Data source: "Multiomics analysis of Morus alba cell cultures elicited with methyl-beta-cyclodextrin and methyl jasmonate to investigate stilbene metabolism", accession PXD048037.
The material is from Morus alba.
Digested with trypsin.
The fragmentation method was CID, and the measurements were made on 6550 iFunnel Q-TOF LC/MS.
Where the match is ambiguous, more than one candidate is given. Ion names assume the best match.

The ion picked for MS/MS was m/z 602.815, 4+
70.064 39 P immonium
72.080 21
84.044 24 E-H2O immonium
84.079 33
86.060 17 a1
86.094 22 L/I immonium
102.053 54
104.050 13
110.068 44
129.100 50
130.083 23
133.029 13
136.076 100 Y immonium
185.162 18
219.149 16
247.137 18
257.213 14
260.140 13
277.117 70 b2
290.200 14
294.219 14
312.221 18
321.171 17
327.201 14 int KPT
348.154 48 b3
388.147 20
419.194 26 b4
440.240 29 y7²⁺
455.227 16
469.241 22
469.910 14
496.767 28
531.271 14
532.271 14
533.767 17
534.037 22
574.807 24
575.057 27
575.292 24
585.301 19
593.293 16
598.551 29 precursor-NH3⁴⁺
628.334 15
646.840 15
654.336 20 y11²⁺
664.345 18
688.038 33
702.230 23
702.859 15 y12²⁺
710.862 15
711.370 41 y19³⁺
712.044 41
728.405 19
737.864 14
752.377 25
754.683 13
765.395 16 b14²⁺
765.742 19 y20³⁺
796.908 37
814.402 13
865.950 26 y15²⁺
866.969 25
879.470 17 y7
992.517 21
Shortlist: {"(ac)-AYAAMKPTKPGLEEPQEQIHK": "90%"}
Elemental formula: C107H170N28O33S
Monoisotopic mass: 2407.2206 Da
Bonds covered: 8 of 20
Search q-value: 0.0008
Source protein: 40S ribosomal protein S20-2 (L484_014113, W9RZK8)
Location: 2-22
Residues whose order the peaks leave open: M5-K6, P7-K9, G11-E14, P15-K21